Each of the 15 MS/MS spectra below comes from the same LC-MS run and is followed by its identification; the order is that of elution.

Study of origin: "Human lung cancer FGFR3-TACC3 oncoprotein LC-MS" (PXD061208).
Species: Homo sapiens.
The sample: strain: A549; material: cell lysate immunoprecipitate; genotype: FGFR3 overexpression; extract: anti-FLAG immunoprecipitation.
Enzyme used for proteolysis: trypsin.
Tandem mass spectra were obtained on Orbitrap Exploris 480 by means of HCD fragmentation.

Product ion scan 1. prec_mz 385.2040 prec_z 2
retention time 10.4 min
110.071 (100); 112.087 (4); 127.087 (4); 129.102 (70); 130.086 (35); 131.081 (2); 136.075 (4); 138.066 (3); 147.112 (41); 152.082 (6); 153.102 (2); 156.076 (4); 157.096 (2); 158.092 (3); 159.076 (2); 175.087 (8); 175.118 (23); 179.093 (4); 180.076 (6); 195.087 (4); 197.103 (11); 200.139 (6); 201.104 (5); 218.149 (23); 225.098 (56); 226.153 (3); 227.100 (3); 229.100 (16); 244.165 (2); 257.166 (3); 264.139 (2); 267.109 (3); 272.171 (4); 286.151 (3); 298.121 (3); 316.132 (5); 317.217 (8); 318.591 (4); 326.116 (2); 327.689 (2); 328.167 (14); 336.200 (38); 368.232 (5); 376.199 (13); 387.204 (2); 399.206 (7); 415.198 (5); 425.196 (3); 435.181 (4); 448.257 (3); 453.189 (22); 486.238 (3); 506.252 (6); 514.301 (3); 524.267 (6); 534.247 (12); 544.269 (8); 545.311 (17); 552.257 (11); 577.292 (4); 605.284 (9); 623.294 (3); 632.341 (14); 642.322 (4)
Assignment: HSPMVAK
Confidence: 99%
Could also be: nothing close
Taxon: Homo sapiens | Precursor neutral mass: 768.393 Da
Annotated peaks:
  110.071 immonium H
  129.102 y1-H2O
  225.098 b2
  147.112 y1
  130.086 y1-NH3
  218.149 y2
  453.189 b4
  545.311 y5
  229.100 PM internal
  328.167 PMV internal
  632.341 y6
  376.199 parent-H2O^2+
  534.247 b5-H2O
  197.103 a2
  552.257 b5
  605.284 b6-H2O
  317.217 y3
  399.206 PMVA internal
  200.139 y2-H2O
  524.267 a5
  415.198 SPMV internal
  201.104 PM-CO internal
  316.132 SPM internal
  435.181 b4-H2O
  298.121 SPM-H2O internal
  623.294 b6
  448.257 y4
  425.196 a4
  227.100 b4^2+

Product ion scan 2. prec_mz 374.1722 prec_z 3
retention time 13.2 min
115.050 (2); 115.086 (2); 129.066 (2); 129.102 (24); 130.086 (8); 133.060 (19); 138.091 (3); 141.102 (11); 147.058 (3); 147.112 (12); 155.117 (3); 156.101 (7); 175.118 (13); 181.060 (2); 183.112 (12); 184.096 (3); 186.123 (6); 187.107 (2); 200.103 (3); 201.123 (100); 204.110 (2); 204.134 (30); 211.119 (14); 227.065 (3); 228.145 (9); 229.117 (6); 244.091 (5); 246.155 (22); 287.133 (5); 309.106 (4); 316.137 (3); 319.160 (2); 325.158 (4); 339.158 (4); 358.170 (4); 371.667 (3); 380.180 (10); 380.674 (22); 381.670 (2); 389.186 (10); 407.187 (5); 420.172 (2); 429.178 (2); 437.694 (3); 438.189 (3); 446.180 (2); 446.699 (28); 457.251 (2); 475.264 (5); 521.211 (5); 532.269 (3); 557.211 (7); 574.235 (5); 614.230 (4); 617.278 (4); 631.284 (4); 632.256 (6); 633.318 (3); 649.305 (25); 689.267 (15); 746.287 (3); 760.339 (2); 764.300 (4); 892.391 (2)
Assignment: DLDQC[+71.0371]RDGK
Confidence: 90%
Could also be: nothing close
Taxon: Homo sapiens | Precursor neutral mass: 1119.495 Da
Annotated peaks:
  201.123 a2
  204.134 y2
  446.699 y7^2+
  649.305 y5
  129.102 y1-H2O
  380.674 y6-NH3^2+
  147.112 y1
  380.180 y6-H2O^2+
  389.186 y6^2+
  130.086 y1-NH3
  186.123 y2-H2O
  229.117 b2
  574.235 DQC[+71.0371]R internal
  475.264 y4
  244.091 DQ internal
  325.158 y5^2+
  437.694 y7-H2O^2+
  438.189 y7-NH3^2+
  760.339 y6-NH3
  892.391 y7
  187.107 y2-NH3
  319.160 y3
  457.251 y4-H2O
  446.180 C[+71.0371]RD internal

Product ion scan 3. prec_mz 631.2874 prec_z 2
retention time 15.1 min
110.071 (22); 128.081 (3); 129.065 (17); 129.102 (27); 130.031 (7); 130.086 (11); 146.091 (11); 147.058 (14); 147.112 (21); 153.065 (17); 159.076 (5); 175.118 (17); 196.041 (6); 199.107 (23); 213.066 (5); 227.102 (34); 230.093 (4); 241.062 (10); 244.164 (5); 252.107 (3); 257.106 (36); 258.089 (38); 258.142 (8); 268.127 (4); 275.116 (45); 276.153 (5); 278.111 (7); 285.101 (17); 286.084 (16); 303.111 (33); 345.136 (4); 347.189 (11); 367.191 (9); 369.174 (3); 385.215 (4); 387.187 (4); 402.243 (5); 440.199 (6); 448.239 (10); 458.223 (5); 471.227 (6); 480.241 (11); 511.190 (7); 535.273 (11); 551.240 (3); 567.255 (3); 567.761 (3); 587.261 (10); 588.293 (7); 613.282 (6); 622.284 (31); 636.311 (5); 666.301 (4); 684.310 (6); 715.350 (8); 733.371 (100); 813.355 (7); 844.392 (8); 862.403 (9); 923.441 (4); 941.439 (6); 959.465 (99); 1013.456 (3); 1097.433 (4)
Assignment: QC[+71.0371]PEPTSTAEK
Confidence: 90%
Could also be: nothing close
Taxon: Homo sapiens | Precursor neutral mass: 1260.560 Da
Annotated peaks:
  733.371 y7
  959.465 y9
  275.116 a2
  227.102 PE internal
  303.111 b2
  622.284 parent-H2O^2+
  129.102 y1-H2O
  199.107 PT internal
  147.112 y1
  285.101 b2-H2O
  286.084 b2-NH3
  535.273 y5
  130.086 y1-NH3
  480.241 y9^2+
  347.189 y3
  587.261 PTSTAE internal
  448.239 y4
  367.191 y7^2+
  862.403 y8
  258.142 y2-H2O
  844.392 y8-H2O
  715.350 y7-H2O
  511.190 b4-H2O
  613.282 PEPTST internal
  471.227 y9-H2O^2+
  941.439 y9-H2O
  636.311 y6
  276.153 y2
  458.223 PTSTA internal
  387.187 PTST internal
  567.761 y10^2+ iso1
  567.255 y10^2+

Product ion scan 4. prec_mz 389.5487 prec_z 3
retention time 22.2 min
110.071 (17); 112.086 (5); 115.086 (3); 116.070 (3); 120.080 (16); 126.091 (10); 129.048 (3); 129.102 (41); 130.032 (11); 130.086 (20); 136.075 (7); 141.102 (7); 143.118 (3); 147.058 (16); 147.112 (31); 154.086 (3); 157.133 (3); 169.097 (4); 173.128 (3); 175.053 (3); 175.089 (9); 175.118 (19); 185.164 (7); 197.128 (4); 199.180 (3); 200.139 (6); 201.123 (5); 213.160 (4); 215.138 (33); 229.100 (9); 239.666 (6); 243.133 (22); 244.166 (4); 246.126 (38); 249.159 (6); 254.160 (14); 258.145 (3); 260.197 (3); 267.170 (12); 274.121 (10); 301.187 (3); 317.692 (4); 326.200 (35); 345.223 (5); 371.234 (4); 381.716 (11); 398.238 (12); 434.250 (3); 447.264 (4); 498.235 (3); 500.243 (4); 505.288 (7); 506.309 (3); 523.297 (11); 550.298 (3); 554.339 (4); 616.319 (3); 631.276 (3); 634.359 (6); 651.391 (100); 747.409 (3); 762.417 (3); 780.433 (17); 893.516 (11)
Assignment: C[+71.0371]VLEPRPPGK
Confidence: 90%
Could also be: nothing close
Taxon: Homo sapiens | Precursor neutral mass: 1165.624 Da
Annotated peaks:
  651.391 y6
  129.102 y1-H2O
  246.126 a2
  326.200 y6^2+
  215.138 LE-CO internal
  147.112 y1
  243.133 LE internal
  130.086 y1-NH3
  780.433 y7
  147.058 a1
  254.160 PR internal
  398.238 y4
  893.516 y8
  381.716 y7-H2O^2+
  274.121 b2
  505.288 PRPPG internal
  185.164 VL-CO internal
  634.359 y6-NH3
  112.086 immonium R-NH3
  554.339 y5
  447.264 y8^2+
  213.160 VL internal
  301.187 y3
  762.417 y7-H2O
  498.235 b4-H2O

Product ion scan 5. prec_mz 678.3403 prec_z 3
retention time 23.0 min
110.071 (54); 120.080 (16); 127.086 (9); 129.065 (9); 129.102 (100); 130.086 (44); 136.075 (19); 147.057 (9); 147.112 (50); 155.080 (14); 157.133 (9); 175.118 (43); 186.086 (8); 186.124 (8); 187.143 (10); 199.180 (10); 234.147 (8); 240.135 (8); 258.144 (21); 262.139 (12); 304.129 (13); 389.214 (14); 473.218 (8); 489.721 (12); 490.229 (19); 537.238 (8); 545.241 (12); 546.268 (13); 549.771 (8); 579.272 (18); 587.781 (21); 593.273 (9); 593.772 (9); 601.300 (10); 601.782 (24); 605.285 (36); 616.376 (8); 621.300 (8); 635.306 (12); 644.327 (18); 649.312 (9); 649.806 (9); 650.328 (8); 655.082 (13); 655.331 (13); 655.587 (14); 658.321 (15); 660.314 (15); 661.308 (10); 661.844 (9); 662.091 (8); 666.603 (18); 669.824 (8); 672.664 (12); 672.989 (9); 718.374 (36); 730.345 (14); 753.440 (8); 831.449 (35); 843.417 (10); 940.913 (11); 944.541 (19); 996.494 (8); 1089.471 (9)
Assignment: SNRDKEC[+71.0371]GQLLISENQK
Confidence: 90%
Could also be: nothing close
Taxon: Homo sapiens | Precursor neutral mass: 2031.999 Da
Annotated peaks:
  129.102 y1-H2O
  147.112 y1
  130.086 y1-NH3
  605.285 y5
  718.374 y6
  831.449 y7
  601.782 b10^2+
  258.144 y2-NH3
  944.541 y8
  658.321 b11^2+
  389.214 y3
  730.345 b6
  672.664 parent-NH3^3+
  545.241 b9^2+
  601.300 b5
  649.806 b11-NH3^2+
  593.772 b10-NH3^2+ iso1
  593.273 b10-NH3^2+
  1089.471 b9
  649.312 b11-H2O^2+
  473.218 b4

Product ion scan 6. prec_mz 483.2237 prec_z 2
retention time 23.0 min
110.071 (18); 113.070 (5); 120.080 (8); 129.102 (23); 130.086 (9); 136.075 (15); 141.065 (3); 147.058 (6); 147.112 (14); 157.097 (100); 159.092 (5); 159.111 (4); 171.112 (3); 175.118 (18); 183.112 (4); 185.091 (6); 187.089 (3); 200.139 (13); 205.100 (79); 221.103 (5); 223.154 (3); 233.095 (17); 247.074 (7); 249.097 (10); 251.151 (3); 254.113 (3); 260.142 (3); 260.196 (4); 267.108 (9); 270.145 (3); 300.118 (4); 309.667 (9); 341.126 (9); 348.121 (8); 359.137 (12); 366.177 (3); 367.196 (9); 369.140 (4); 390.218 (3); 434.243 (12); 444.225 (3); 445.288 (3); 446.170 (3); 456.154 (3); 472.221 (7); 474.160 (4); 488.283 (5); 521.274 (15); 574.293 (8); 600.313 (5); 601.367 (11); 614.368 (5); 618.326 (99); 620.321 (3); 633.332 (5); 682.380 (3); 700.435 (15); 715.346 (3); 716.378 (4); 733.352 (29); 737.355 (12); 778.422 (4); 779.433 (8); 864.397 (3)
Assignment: TMDPSC[+71.0371]LK
Confidence: 90%
Could also be: nothing close
Taxon: Homo sapiens | Precursor neutral mass: 964.433 Da
Annotated peaks:
  157.097 PS-CO internal
  618.326 y5
  205.100 a2
  733.352 y6
  129.102 y1-H2O
  233.095 b2
  521.274 y4
  147.112 y1
  359.137 PSC[+71.0371] internal
  434.243 y3
  130.086 y1-NH3
  341.126 PSC[+71.0371]-H2O internal
  309.667 y5^2+
  348.121 b3
  247.074 MD internal
  472.221 PSC[+71.0371]L internal
  185.091 PS internal
  600.313 y5-H2O
  260.196 y2
  300.118 DPS internal
  715.346 y6-H2O
  864.397 y7
Apparently also in the isolation window: EHVIEALR/2 at m/z 483.77, with y1 175.118, b2 267.108, b3 366.177, y4 488.283, y5 601.367, y6 700.435

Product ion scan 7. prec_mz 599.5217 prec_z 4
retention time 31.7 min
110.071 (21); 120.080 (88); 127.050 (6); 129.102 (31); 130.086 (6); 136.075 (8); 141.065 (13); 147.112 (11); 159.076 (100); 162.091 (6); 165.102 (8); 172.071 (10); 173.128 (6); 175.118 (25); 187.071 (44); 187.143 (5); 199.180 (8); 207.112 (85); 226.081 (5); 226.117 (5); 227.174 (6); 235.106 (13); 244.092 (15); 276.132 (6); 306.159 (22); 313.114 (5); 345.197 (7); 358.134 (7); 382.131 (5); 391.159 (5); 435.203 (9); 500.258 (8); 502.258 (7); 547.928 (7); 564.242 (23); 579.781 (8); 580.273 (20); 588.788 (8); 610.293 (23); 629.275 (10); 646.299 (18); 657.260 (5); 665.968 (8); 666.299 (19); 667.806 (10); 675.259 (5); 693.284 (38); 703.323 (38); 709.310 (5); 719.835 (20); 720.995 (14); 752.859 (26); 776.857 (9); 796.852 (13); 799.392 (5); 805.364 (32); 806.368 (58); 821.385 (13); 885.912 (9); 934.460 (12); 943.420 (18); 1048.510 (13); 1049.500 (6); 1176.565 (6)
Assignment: SFFQDEHVADSENAENRPFR
Confidence: 99%
Could also be: nothing close
Taxon: Homo sapiens | Precursor neutral mass: 2394.058 Da
Annotated peaks:
  120.080 immonium F
  207.112 a2
  703.323 y12^2+
  752.859 y13^2+
  175.118 y1
  610.293 y10^2+
  110.071 immonium H
  943.420 y16^2+
  720.995 y18^3+
  235.106 b2
  821.385 y14^2+
  667.806 y11^2+
  629.275 y16^3+
  885.912 y15^2+
  502.258 y8^2+
  345.197 y5^2+
  547.928 y14^3+
  391.159 FQD internal
Apparently also in the isolation window: DAGNFDQNKLEEEMR/3 at m/z 599.27, with b2 187.071, b3 244.092, y2 306.159, b4 358.134, y3 435.203, y4 564.242, y5 693.284, y6 806.368, y7 934.460, y8 1048.510, y9 1176.565

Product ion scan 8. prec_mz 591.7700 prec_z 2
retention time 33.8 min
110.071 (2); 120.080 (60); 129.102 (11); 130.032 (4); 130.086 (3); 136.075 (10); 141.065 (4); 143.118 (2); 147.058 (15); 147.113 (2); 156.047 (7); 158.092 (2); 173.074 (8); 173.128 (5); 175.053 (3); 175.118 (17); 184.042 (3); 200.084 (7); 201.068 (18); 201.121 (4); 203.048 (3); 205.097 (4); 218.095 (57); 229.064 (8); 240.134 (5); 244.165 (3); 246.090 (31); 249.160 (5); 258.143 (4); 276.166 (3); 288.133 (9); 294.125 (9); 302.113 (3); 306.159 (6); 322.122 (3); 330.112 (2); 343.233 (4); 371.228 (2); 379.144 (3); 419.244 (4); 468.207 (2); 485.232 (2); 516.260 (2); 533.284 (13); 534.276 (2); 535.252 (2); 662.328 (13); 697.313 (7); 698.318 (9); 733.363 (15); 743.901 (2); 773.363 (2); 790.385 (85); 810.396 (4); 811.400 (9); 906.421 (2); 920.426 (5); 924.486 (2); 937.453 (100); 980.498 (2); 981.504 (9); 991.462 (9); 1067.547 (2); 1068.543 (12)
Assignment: AC[+71.0371]FGAENLMR
Confidence: 90%
Could also be: nothing close
Taxon: Homo sapiens | Precursor neutral mass: 1181.525 Da
Annotated peaks:
  937.453 y8
  790.385 y7
  120.080 immonium F
  218.095 a2
  246.090 b2
  175.118 y1
  733.363 y6
  662.328 y5
  533.284 y4
  294.125 C[+71.0371]F-CO internal
  306.159 y2
  920.426 y8-NH3
  205.097 FG internal
  419.244 y3
  322.122 C[+71.0371]F internal
  379.144 C[+71.0371]FG internal
  158.092 y1-NH3
  773.363 y7-NH3
  516.260 y4-NH3
Apparently also in the isolation window: ISGLIYEETR/2 at m/z 590.81, with b2 201.121, b3 258.143, y2 276.166, b4 371.228, y5 697.313, y6 810.396, y8 980.498

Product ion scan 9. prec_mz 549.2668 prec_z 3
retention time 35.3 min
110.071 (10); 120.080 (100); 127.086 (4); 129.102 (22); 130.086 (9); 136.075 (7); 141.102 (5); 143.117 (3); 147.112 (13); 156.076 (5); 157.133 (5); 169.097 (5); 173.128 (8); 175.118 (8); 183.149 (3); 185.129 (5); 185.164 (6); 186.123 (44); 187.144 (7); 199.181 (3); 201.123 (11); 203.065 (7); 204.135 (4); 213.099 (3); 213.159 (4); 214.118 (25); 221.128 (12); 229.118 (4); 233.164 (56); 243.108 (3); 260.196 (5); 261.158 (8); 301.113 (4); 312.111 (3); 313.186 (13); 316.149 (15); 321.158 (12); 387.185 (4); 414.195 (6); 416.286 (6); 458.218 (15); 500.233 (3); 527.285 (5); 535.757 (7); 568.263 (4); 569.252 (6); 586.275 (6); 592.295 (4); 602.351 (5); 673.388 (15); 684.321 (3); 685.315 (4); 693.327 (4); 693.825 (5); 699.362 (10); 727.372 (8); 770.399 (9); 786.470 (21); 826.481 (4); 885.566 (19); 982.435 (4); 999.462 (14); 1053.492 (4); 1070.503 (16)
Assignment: FISDIANDALQHC[+71.0371]K
Confidence: 90%
Could also be: nothing close
Taxon: Homo sapiens | Precursor neutral mass: 1644.779 Da
Annotated peaks:
  120.080 immonium F
  233.164 a2
  129.102 y1-H2O
  1070.503 y9
  316.149 ISD internal
  458.218 y3
  999.462 y8
  147.112 y1
  313.186 ALQ internal
  321.158 y2
  201.123 IS internal
  110.071 immonium H
  699.362 y5
  770.399 y6
  130.086 y1-NH3
  261.158 b2
  173.128 IS-CO internal
  535.757 y9^2+
  203.065 SD internal
  569.252 y4-NH3
  414.195 DIAN internal
  586.275 y4
  157.133 IA-CO internal
  693.825 y12^2+ iso1
  185.129 IA internal
  693.327 y12^2+
  301.113 AND internal
  1053.492 y9-NH3
  592.295 y10^2+
  568.263 y4-H2O
  387.185 SDIA internal
  229.118 DI internal
  982.435 y8-NH3
  312.111 HC[+71.0371] internal
  500.233 y8^2+
  684.321 y12-H2O^2+

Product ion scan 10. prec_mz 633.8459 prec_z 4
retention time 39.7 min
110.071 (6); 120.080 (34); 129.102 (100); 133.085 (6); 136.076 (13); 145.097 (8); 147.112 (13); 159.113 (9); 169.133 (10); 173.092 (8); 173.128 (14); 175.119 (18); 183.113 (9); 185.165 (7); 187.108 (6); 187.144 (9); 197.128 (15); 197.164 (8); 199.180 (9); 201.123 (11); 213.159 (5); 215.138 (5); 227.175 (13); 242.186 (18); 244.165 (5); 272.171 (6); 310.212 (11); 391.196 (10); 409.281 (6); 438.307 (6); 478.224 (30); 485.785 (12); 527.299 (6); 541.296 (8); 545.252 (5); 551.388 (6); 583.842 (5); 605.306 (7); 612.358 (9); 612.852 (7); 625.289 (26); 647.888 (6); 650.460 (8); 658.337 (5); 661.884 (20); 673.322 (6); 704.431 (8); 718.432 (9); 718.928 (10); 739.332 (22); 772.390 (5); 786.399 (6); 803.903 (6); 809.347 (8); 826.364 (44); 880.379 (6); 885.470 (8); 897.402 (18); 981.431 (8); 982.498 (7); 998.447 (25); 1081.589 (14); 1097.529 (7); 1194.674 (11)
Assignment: KIPVLVQSKDDVIVTASNFSSER
Confidence: 99%
Could also be: nothing close
Taxon: Homo sapiens | Precursor neutral mass: 2531.354 Da
Annotated peaks:
  826.364 y7
  120.080 immonium F
  478.224 y4
  625.289 y5
  998.447 y9
  739.332 y6
  661.884 b12^2+
  897.402 y8
  175.119 y1
  242.186 b2
  197.128 PV internal
  173.128 VT-CO internal
  201.123 VT internal
  310.212 IPV internal
  391.196 y3
  169.133 PV-CO internal
  718.928 b13^2+ iso1
  612.358 b11^2+
  718.432 b13^2+
  183.113 VT-H2O internal
  809.347 y7-NH3
  145.097 TA-CO internal
  981.431 y9-NH3
  173.092 TA internal
  650.460 b6
  185.165 VL-CO internal
  1097.529 y10
  982.498 y18-H2O^2+
  880.379 y8-NH3
  409.281 PVLV internal
  551.388 b5
  438.307 b4
  213.159 VL internal

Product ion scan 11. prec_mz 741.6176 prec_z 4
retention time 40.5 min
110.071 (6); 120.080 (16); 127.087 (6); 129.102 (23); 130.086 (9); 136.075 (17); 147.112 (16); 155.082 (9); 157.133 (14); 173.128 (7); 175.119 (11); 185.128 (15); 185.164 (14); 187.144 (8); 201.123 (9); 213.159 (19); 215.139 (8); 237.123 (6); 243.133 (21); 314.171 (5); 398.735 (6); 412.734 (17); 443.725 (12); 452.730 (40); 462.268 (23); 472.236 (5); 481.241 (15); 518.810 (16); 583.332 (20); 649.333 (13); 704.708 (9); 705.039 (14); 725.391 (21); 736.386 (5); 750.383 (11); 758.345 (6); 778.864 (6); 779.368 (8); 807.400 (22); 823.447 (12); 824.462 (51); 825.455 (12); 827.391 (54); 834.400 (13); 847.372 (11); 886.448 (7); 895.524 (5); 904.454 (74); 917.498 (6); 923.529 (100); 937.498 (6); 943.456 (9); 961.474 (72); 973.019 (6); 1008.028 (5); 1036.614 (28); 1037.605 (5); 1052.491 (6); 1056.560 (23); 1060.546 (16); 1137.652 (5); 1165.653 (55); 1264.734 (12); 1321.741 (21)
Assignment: LAEMEDYPAALQHQHQYLELAHSLR
Confidence: 90%
Could also be: nothing close
Taxon: Homo sapiens | Precursor neutral mass: 2962.441 Da
Annotated peaks:
  1056.560 y18^2+
  583.332 y5
  136.075 immonium Y
  185.128 b2
  157.133 a2
  705.039 y18^3+ iso1
  825.455 y7
  175.119 y1
  704.708 y18^3+
  110.071 immonium H
  1008.028 y17^2+
  314.171 b3
Apparently also in the isolation window: AALRPTDVVLEVGPGTGNMTVK/3 at m/z 742.40, with y1 147.112, y6 649.333, b7 725.391, y7 750.383, y8 807.400, b8 824.462, y9 904.454, b9 923.529, y10 961.474, b10 1036.614, y11 1060.546, b11 1165.653, b13 1321.741

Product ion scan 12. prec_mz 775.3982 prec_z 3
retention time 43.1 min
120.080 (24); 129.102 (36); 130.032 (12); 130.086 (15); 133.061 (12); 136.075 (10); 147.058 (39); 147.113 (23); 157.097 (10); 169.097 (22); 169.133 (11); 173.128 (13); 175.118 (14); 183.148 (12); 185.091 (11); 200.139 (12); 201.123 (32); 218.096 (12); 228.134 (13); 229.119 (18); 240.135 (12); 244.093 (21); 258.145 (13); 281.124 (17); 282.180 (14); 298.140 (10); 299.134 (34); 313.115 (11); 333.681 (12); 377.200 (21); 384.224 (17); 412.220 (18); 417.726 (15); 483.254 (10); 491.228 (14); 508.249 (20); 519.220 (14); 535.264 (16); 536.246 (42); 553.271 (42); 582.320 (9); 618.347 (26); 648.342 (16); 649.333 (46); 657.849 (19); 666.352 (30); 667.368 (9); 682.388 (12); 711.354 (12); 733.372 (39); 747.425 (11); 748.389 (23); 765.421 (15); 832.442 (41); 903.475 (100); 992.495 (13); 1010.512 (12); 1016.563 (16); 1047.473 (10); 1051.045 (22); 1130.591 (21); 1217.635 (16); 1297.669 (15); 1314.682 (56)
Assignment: QGNGPVLVC[+71.0371]APSNIAVDQLTEK
Confidence: 90%
Could also be: nothing close
Taxon: Homo sapiens | Precursor neutral mass: 2323.173 Da
Annotated peaks:
  903.475 y8
  1314.682 y12
  649.333 b7-NH3
  536.246 b6-NH3
  553.271 b6
  832.442 y7
  733.372 y6
  129.102 y1-H2O
  299.134 PSN internal
  666.352 b7
  618.347 y5
  748.389 b8-NH3
  147.113 y1
  169.097 AP internal
  377.200 y3
  244.093 DQ internal
  1130.591 y10
  657.849 y12^2+
  412.220 PSNI internal
  281.124 PSN-H2O internal
  1217.635 y11
  648.342 b7-H2O
  1016.563 y9
  535.264 b6-H2O
  1297.669 y12-NH3
  765.421 b8
  130.086 y1-NH3
  258.145 y2-H2O
  992.495 b10-H2O
  228.134 NI internal
  200.139 NI-CO internal
  1010.512 b10
  185.091 PS internal
  747.425 b8-H2O
  483.254 PSNIA internal
  157.097 PS-CO internal
  582.320 PSNIAV internal

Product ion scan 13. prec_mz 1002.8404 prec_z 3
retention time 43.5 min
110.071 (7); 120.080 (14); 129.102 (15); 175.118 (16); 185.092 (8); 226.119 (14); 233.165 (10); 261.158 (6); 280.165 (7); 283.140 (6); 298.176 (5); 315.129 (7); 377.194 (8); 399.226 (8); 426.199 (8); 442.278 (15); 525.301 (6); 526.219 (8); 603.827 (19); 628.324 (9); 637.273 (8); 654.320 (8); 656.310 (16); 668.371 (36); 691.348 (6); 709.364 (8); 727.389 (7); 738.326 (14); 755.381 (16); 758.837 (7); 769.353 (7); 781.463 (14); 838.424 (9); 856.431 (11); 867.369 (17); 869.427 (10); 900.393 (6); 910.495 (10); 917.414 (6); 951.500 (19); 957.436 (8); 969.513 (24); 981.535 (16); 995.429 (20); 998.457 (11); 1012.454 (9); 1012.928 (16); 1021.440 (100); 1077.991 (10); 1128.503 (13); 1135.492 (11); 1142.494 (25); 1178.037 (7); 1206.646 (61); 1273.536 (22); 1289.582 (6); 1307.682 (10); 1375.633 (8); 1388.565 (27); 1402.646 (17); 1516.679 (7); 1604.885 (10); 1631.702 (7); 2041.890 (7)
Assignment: SSASIGDMEKEPGIPSLTPQAELPEPAVR
Confidence: 90%
Could also be: nothing close
Taxon: Homo sapiens | Precursor neutral mass: 3005.499 Da
Annotated peaks:
  1206.646 y11
  668.371 y6
  603.827 y11^2+
  1402.646 b14
  981.535 y9
  175.118 y1
  442.278 y4
  781.463 y7
  1135.492 b11
  1307.682 y12
  910.495 y8
  426.199 PQAE internal
  399.226 PSLT internal
  280.165 IPS-H2O internal
  315.129 b4-H2O
  1289.582 b13
  298.176 IPS internal

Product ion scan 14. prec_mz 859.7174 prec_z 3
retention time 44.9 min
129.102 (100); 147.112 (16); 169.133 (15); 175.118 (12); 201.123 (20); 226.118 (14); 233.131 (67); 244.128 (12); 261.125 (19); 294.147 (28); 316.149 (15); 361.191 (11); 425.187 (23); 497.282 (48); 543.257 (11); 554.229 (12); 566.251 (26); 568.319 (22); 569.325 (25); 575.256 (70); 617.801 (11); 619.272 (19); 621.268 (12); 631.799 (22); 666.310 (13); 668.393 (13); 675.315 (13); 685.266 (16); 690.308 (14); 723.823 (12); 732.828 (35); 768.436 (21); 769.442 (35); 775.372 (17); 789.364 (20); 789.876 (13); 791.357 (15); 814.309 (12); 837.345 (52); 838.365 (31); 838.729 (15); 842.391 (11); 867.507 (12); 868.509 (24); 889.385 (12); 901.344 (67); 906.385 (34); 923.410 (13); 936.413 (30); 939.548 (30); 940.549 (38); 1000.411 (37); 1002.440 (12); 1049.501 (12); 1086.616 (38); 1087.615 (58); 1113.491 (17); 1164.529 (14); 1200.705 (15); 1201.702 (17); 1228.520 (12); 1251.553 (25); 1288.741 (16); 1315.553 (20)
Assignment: M[+15.9949]LKDDATDKDLSDLVSEMEMM[+15.9949]K
Confidence: 90%
Could also be: M[+15.9949]LKDDATDKDLSDLVSEMEM[+15.9949]MK - 5%
These differ only in where the modification sits.
Taxon: Homo sapiens | Precursor neutral mass: 2576.130 Da
Annotated peaks, taking the likeliest candidate:
  129.102 y1-H2O
  575.256 b10^2+
  233.131 a2
  901.344 y7
  837.345 y7-CH4SO
  1000.411 y8
  732.828 b13^2+
  906.385 b8
  936.413 y8-CH4SO
  294.147 y2
  566.251 b10-H2O^2+
  1251.553 y11-CH4SO
  425.187 y3
  631.799 b11^2+
  789.364 b14^2+
  1315.553 y11
  201.123 LS internal
  261.125 b2
  619.272 b5
  1113.491 y9
  685.266 y5
  147.112 y1
  791.357 b7
  316.149 DLS internal
  1164.529 y10-CH4SO
  690.308 b6
  666.310 b12-H2O^2+
  675.315 b12^2+
  814.309 y6
  244.128 KD internal
  1228.520 y10
  1049.501 y9-CH4SO
  723.823 b13-H2O^2+
  621.268 y5-CH4SO
  554.229 y4
  842.391 b8-CH4SO
  361.191 y3-CH4SO

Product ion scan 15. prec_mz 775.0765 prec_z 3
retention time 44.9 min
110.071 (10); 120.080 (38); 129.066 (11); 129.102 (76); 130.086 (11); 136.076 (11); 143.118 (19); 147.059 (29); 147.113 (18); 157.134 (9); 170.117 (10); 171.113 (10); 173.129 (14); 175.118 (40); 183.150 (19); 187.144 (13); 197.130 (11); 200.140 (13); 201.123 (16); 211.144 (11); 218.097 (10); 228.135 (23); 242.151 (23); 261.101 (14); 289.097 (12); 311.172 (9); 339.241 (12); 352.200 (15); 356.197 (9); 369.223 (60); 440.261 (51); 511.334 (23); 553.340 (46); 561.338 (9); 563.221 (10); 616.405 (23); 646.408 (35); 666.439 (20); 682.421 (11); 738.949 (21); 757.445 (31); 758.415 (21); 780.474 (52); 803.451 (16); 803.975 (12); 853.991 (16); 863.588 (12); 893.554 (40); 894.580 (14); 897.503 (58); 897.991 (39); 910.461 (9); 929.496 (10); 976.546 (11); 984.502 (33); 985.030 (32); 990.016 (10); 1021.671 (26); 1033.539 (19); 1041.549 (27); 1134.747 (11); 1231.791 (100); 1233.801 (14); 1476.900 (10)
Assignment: AGLNC[+71.0371]STENMPIKINLIAPPR
Confidence: 90%
Could also be: nothing close
Taxon: Homo sapiens | Precursor neutral mass: 2322.208 Da
Annotated peaks:
  1231.791 y11
  369.223 y3
  897.503 y16^2+
  780.474 y7
  440.261 y4
  553.340 y5
  175.118 y1
  893.554 y8
  1041.549 y18^2+
  1021.671 y9
  228.135 LN internal
  511.334 y9^2+
  242.151 b3
  616.405 y11^2+
  738.949 y13^2+
  666.439 y6
  183.150 PI-CO internal
  143.118 GL-CO internal
  803.451 y14^2+
  853.991 y15^2+
  352.200 y3-NH3
  261.101 NC[+71.0371]-CO internal
  200.140 LN-CO internal
  289.097 NC[+71.0371] internal
  339.241 PIK internal
  211.144 PI internal
  129.066 b2
  1134.747 y10
  171.113 GL internal
  1476.900 y13
  356.197 b4